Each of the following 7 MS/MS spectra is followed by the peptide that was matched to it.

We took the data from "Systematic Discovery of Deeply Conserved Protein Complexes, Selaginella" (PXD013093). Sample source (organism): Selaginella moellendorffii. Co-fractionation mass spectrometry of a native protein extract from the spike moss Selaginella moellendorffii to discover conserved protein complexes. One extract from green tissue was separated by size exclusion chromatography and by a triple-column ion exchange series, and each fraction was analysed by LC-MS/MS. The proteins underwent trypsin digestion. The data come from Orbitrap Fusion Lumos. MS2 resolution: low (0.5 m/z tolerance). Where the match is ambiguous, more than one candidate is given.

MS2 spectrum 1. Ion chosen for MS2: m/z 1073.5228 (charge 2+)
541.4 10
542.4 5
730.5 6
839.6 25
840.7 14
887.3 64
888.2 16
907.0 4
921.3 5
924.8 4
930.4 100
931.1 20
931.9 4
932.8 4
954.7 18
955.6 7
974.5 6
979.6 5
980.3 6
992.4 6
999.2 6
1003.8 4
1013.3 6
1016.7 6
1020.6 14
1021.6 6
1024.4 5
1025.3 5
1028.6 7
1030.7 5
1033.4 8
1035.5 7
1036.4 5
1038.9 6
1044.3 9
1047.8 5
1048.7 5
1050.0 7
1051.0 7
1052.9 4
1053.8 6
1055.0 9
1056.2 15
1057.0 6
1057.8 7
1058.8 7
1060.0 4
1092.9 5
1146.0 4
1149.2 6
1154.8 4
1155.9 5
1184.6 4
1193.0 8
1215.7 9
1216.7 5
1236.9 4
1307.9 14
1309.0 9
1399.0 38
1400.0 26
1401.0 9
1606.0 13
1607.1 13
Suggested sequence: STVPFSEPFSIDPSNPPAEK
Certainty: high
Elemental formula: C97H144N22O33 | Bond coverage: 6 of 19 | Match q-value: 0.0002 | Taxon: Selaginella moellendorffii | Precursor neutral mass: 2145.031 Da | Stretches of unproven order: S1-V3, P4-E7, P8-F9, S10-I11, P13-N15, P16-K20
Fragment assignments:
541.4 10 y5
542.4 5 y5 isotope
730.5 6 b7-H2O
839.6 25 y8
840.7 14 y8 isotope
887.3 64 unassigned
888.2 16 unassigned
907.0 4 unassigned
921.3 5 unassigned
924.8 4 unassigned
930.4 100 y17++
931.1 20 unassigned
931.9 4 unassigned
932.8 4 unassigned
954.7 18 y9
955.6 7 y9 isotope
974.5 6 unassigned
979.6 5 unassigned
980.3 6 unassigned
992.4 6 unassigned
999.2 6 unassigned
1003.8 4 unassigned
1013.3 6 unassigned
1016.7 6 unassigned
1020.6 14 unassigned
1021.6 6 unassigned
1024.4 5 unassigned
1025.3 5 unassigned
1028.6 7 unassigned
1030.7 5 unassigned
1033.4 8 unassigned
1035.5 7 unassigned
1036.4 5 unassigned
1038.9 6 unassigned
1044.3 9 unassigned
1047.8 5 unassigned
1048.7 5 unassigned
1050.0 7 unassigned
1051.0 7 unassigned
1052.9 4 unassigned
1053.8 6 unassigned
1055.0 9 unassigned
1056.2 15 unassigned
1057.0 6 unassigned
1057.8 7 unassigned
1058.8 7 unassigned
1060.0 4 unassigned
1092.9 5 unassigned
1146.0 4 unassigned
1149.2 6 unassigned
1154.8 4 y11
1155.9 5 unassigned
1184.6 4 unassigned
1193.0 8 unassigned
1215.7 9 unassigned
1216.7 5 unassigned
1236.9 4 unassigned
1307.9 14 b12
1309.0 9 b12 isotope
1399.0 38 y13
1400.0 26 y13 isotope
1401.0 9 unassigned
1606.0 13 b15
1607.1 13 b15 isotope

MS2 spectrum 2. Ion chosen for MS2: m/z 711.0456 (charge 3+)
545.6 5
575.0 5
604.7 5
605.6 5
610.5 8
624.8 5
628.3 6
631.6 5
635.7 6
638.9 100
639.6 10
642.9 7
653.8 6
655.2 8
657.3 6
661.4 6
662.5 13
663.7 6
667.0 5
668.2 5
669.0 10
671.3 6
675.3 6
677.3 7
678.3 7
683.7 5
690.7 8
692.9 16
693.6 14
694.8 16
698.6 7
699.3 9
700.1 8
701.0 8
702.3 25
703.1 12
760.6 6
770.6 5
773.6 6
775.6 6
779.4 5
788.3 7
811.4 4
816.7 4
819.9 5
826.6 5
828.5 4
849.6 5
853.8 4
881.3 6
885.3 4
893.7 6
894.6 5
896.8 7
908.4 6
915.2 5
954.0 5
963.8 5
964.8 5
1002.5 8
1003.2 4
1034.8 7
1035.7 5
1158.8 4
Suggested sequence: KPIITIEDAVSANSFFHNK
Certainty: high
Elemental formula: C97H151N25O29 | Bond coverage: 2 of 18 | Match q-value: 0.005 | Precursor neutral mass: 2130.115 Da | Stretches of unproven order: K1-E7, D8-N13, S14-K19
Fragment assignments:
545.6 5 unassigned
575.0 5 unassigned
604.7 5 unassigned
605.6 5 unassigned
610.5 8 unassigned
624.8 5 unassigned
628.3 6 unassigned
631.6 5 unassigned
635.7 6 unassigned
638.9 100 unassigned
639.6 10 unassigned
642.9 7 unassigned
653.8 6 unassigned
655.2 8 unassigned
657.3 6 unassigned
661.4 6 unassigned
662.5 13 b18+++ or y18-H2O+++
663.7 6 unassigned
667.0 5 unassigned
668.2 5 unassigned
669.0 10 y12++
671.3 6 unassigned
675.3 6 unassigned
677.3 7 unassigned
678.3 7 unassigned
683.7 5 unassigned
690.7 8 unassigned
692.9 16 unassigned
693.6 14 unassigned
694.8 16 unassigned
698.6 7 unassigned
699.3 9 unassigned
700.1 8 unassigned
701.0 8 unassigned
702.3 25 unassigned
703.1 12 unassigned
760.6 6 unassigned
770.6 5 unassigned
773.6 6 unassigned
775.6 6 unassigned
779.4 5 y6
788.3 7 unassigned
811.4 4 unassigned
816.7 4 unassigned
819.9 5 unassigned
826.6 5 unassigned
828.5 4 unassigned
849.6 5 unassigned
853.8 4 unassigned
881.3 6 unassigned
885.3 4 unassigned
893.7 6 unassigned
894.6 5 unassigned
896.8 7 unassigned
908.4 6 unassigned
915.2 5 unassigned
954.0 5 unassigned
963.8 5 unassigned
964.8 5 unassigned
1002.5 8 unassigned
1003.2 4 unassigned
1034.8 7 unassigned
1035.7 5 unassigned
1158.8 4 unassigned

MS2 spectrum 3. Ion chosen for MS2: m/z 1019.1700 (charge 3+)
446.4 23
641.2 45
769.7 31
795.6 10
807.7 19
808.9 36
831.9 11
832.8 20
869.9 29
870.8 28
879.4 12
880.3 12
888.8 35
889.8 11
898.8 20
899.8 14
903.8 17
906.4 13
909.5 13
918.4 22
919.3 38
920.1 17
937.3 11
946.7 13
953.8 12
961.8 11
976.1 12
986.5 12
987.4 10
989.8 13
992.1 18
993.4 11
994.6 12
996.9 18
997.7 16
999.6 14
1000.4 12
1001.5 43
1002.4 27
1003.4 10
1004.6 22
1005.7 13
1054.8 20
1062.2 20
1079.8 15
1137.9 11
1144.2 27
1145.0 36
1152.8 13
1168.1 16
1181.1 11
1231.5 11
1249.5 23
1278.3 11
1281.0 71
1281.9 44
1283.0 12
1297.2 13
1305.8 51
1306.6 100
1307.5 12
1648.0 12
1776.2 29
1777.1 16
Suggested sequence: KPVVEESEEEDDFELPEGVEPLLPTTK
Certainty: high
Elemental formula: C135H211N29O51 | Bond coverage: 5 of 26 | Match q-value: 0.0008 | Taxon: Selaginella moellendorffii | Precursor neutral mass: 3054.488 Da | Stretches of unproven order: K1-L15, G18-L22, P24-K27
Fragment assignments:
446.4 23 y4
641.2 45 y12++
769.7 31 y7 or b7
795.6 10 unassigned
807.7 19 unassigned
808.9 36 unassigned
831.9 11 unassigned
832.8 20 unassigned
869.9 29 unassigned
870.8 28 unassigned
879.4 12 unassigned
880.3 12 unassigned
888.8 35 b15++
889.8 11 unassigned
898.8 20 y8 or b8
899.8 14 unassigned
903.8 17 unassigned
906.4 13 unassigned
909.5 13 unassigned
918.4 22 unassigned
919.3 38 unassigned
920.1 17 unassigned
937.3 11 b16++
946.7 13 unassigned
953.8 12 unassigned
961.8 11 unassigned
976.1 12 unassigned
986.5 12 unassigned
987.4 10 unassigned
989.8 13 unassigned
992.1 18 unassigned
993.4 11 unassigned
994.6 12 unassigned
996.9 18 unassigned
997.7 16 unassigned
999.6 14 unassigned
1000.4 12 unassigned
1001.5 43 b17++
1002.4 27 unassigned
1003.4 10 unassigned
1004.6 22 unassigned
1005.7 13 unassigned
1054.8 20 y10
1062.2 20 unassigned
1079.8 15 y19++ or b19++
1137.9 11 unassigned
1144.2 27 b20++ or y20++
1145.0 36 unassigned
1152.8 13 unassigned
1168.1 16 unassigned
1181.1 11 unassigned
1231.5 11 unassigned
1249.5 23 b22++
1278.3 11 unassigned
1281.0 71 y12
1281.9 44 y12 isotope
1283.0 12 unassigned
1297.2 13 unassigned
1305.8 51 b23++
1306.6 100 unassigned
1307.5 12 unassigned
1648.0 12 unassigned
1776.2 29 b15
1777.1 16 b15 isotope

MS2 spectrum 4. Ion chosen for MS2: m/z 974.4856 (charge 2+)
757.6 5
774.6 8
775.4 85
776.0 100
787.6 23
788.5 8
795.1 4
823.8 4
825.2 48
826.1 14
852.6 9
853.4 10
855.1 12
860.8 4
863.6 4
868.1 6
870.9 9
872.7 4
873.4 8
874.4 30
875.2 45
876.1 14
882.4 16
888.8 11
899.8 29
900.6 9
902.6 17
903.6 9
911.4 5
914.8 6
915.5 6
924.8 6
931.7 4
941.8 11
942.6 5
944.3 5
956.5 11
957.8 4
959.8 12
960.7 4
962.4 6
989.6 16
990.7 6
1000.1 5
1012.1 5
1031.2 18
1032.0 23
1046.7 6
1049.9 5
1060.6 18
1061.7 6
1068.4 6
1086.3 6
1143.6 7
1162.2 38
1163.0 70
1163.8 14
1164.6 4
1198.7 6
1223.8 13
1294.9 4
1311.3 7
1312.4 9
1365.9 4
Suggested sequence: AVLSVLAAYASDPEEQER
Certainty: high
Elemental formula: C84H134N22O31 | Bond coverage: 7 of 17 | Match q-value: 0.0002 | Precursor neutral mass: 1946.957 Da | Stretches of unproven order: A1-L6, P13-R18
Fragment assignments:
757.6 5 unassigned
774.6 8 unassigned
775.4 85 unassigned
776.0 100 unassigned
787.6 23 y6
788.5 8 y6 isotope
795.1 4 unassigned
823.8 4 unassigned
825.2 48 unassigned
826.1 14 unassigned
852.6 9 unassigned
853.4 10 unassigned
855.1 12 unassigned
860.8 4 unassigned
863.6 4 unassigned
868.1 6 unassigned
870.9 9 unassigned
872.7 4 unassigned
873.4 8 unassigned
874.4 30 unassigned
875.2 45 unassigned
876.1 14 unassigned
882.4 16 unassigned
888.8 11 b9
899.8 29 unassigned
900.6 9 unassigned
902.6 17 y7
903.6 9 y7 isotope
911.4 5 unassigned
914.8 6 unassigned
915.5 6 unassigned
924.8 6 unassigned
931.7 4 unassigned
941.8 11 b10-H2O
942.6 5 unassigned
944.3 5 unassigned
956.5 11 unassigned
957.8 4 unassigned
959.8 12 b10
960.7 4 b10 isotope
962.4 6 unassigned
989.6 16 y8
990.7 6 y8 isotope
1000.1 5 unassigned
1012.1 5 unassigned
1031.2 18 unassigned
1032.0 23 unassigned
1046.7 6 b11
1049.9 5 unassigned
1060.6 18 y9
1061.7 6 y9 isotope
1068.4 6 unassigned
1086.3 6 unassigned
1143.6 7 unassigned
1162.2 38 unassigned
1163.0 70 unassigned
1163.8 14 unassigned
1164.6 4 unassigned
1198.7 6 unassigned
1223.8 13 y10
1294.9 4 y11
1311.3 7 unassigned
1312.4 9 unassigned
1365.9 4 y12

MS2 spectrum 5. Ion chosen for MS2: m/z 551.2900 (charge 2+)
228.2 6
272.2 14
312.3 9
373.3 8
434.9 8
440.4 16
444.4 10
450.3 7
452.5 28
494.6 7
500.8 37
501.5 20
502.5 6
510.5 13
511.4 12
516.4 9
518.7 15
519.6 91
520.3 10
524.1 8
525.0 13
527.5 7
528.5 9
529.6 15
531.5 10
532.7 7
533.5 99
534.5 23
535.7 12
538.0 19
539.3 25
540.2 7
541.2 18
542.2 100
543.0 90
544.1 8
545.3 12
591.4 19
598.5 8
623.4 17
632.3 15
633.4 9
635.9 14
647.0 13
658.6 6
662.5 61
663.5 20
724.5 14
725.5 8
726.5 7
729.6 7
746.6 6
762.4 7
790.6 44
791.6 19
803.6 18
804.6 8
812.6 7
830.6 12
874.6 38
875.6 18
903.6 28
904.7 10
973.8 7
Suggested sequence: TPLQAM(ox)ATPR
Certainty: very high
Elemental formula: C46H80N14O15S | Bond coverage: 8 of 9 | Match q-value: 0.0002 | Precursor neutral mass: 1100.565 Da | Stretches of unproven order: P9-R10
Fragment assignments:
228.2 6 unassigned
272.2 14 y2
312.3 9 b3
373.3 8 y3
434.9 8 unassigned
440.4 16 b4
444.4 10 y4
450.3 7 unassigned
452.5 28 y8++
494.6 7 unassigned
500.8 37 y9++
501.5 20 unassigned
502.5 6 unassigned
510.5 13 unassigned
511.4 12 unassigned
516.4 9 unassigned
518.7 15 unassigned
519.6 91 unassigned
520.3 10 unassigned
524.1 8 unassigned
525.0 13 unassigned
527.5 7 unassigned
528.5 9 unassigned
529.6 15 unassigned
531.5 10 unassigned
532.7 7 unassigned
533.5 99 unassigned
534.5 23 unassigned
535.7 12 unassigned
538.0 19 unassigned
539.3 25 unassigned
540.2 7 unassigned
541.2 18 unassigned
542.2 100 precursor-H2O++
543.0 90 unassigned
544.1 8 unassigned
545.3 12 unassigned
591.4 19 y5
598.5 8 unassigned
623.4 17 unassigned
632.3 15 unassigned
633.4 9 unassigned
635.9 14 unassigned
647.0 13 unassigned
658.6 6 b6
662.5 61 y6
663.5 20 y6 isotope
724.5 14 unassigned
725.5 8 unassigned
726.5 7 unassigned
729.6 7 b7
746.6 6 unassigned
762.4 7 unassigned
790.6 44 y7
791.6 19 y7 isotope
803.6 18 unassigned
804.6 8 unassigned
812.6 7 b8-H2O
830.6 12 b8
874.6 38 unassigned
875.6 18 unassigned
903.6 28 y8
904.7 10 y8 isotope
973.8 7 unassigned

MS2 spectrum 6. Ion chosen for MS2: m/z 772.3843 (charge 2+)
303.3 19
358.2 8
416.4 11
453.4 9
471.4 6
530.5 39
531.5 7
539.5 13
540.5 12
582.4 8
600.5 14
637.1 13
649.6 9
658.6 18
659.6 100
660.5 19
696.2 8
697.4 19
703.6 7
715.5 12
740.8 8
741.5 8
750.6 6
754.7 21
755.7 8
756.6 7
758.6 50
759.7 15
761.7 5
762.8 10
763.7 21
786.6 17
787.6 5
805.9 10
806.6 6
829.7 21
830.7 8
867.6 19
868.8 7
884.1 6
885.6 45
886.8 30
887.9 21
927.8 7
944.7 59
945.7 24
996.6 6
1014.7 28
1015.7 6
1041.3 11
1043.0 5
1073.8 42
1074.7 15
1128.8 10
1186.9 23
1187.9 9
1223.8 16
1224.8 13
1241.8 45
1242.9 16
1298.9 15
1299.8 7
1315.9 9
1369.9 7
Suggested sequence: EVELEDAVENIGAR
Certainty: very high
Elemental formula: C64H106N18O26 | Bond coverage: 11 of 13 | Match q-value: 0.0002 | Precursor neutral mass: 1542.754 Da | Stretches of unproven order: E1-V2, G12-A13
Fragment assignments:
303.3 19 y3
358.2 8 unassigned
416.4 11 y4
453.4 9 b4-H2O
471.4 6 b4
530.5 39 y5
531.5 7 y5 isotope
539.5 13 unassigned
540.5 12 unassigned
582.4 8 b5-H2O
600.5 14 b5
637.1 13 unassigned
649.6 9 unassigned
658.6 18 y12++
659.6 100 y6
660.5 19 y6 isotope
696.2 8 unassigned
697.4 19 unassigned
703.6 7 unassigned
715.5 12 b6
740.8 8 unassigned
741.5 8 unassigned
750.6 6 unassigned
754.7 21 unassigned
755.7 8 unassigned
756.6 7 unassigned
758.6 50 y7
759.7 15 y7 isotope
761.7 5 unassigned
762.8 10 unassigned
763.7 21 precursor-H2O++
786.6 17 b7
787.6 5 b7 isotope
805.9 10 unassigned
806.6 6 unassigned
829.7 21 y8
830.7 8 y8 isotope
867.6 19 b8-H2O
868.8 7 b8-H2O isotope
884.1 6 unassigned
885.6 45 b8
886.8 30 b8 isotope
887.9 21 unassigned
927.8 7 y9-NH3
944.7 59 y9
945.7 24 y9 isotope
996.6 6 b9-H2O
1014.7 28 b9
1015.7 6 b9 isotope
1041.3 11 unassigned
1043.0 5 unassigned
1073.8 42 y10
1074.7 15 y10 isotope
1128.8 10 b10
1186.9 23 y11
1187.9 9 y11 isotope
1223.8 16 b11-H2O
1224.8 13 unassigned
1241.8 45 b11
1242.9 16 b11 isotope
1298.9 15 b12 or y12-NH3
1299.8 7 unassigned
1315.9 9 y12
1369.9 7 b13

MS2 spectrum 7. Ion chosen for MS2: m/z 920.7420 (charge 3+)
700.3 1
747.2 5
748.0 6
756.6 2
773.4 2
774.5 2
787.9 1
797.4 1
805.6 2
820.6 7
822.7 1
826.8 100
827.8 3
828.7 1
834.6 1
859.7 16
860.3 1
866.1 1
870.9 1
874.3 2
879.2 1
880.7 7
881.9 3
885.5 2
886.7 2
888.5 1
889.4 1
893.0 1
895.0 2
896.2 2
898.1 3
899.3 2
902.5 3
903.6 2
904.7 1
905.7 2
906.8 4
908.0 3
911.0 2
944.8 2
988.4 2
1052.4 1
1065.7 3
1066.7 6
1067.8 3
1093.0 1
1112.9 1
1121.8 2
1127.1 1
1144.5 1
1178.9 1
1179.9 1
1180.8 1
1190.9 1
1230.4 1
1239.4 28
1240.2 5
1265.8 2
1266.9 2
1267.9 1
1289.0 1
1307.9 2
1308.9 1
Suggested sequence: LAVPEM(ox)ESGAPDSMHATDATVDDTQR
Certainty: high
Could also be: LAVPEMESGAPDSM(ox)HATDATVDDTQR, very low
Elemental formula: C111H178N32O46S2 | Bond coverage: 4 of 25 | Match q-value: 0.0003 | Precursor neutral mass: 2759.204 Da | Stretches of unproven order: L1-A2, P4-A10, P11-D12, S13-R26
Fragment assignments (best match):
700.3 1 unassigned
747.2 5 unassigned
748.0 6 unassigned
756.6 2 unassigned
773.4 2 unassigned
774.5 2 y14++
787.9 1 unassigned
797.4 1 unassigned
805.6 2 unassigned
820.6 7 unassigned
822.7 1 unassigned
826.8 100 y23+++
827.8 3 unassigned
828.7 1 unassigned
834.6 1 unassigned
859.7 16 y24+++
860.3 1 unassigned
866.1 1 unassigned
870.9 1 unassigned
874.3 2 unassigned
879.2 1 unassigned
880.7 7 y16++
881.9 3 unassigned
885.5 2 unassigned
886.7 2 unassigned
888.5 1 unassigned
889.4 1 unassigned
893.0 1 unassigned
895.0 2 unassigned
896.2 2 unassigned
898.1 3 unassigned
899.3 2 unassigned
902.5 3 unassigned
903.6 2 unassigned
904.7 1 unassigned
905.7 2 unassigned
906.8 4 unassigned
908.0 3 unassigned
911.0 2 unassigned
944.8 2 unassigned
988.4 2 unassigned
1052.4 1 unassigned
1065.7 3 unassigned
1066.7 6 unassigned
1067.8 3 unassigned
1093.0 1 unassigned
1112.9 1 unassigned
1121.8 2 unassigned
1127.1 1 unassigned
1144.5 1 unassigned
1178.9 1 unassigned
1179.9 1 unassigned
1180.8 1 unassigned
1190.9 1 unassigned
1230.4 1 unassigned
1239.4 28 y23++
1240.2 5 unassigned
1265.8 2 unassigned
1266.9 2 unassigned
1267.9 1 unassigned
1289.0 1 unassigned
1307.9 2 unassigned
1308.9 1 unassigned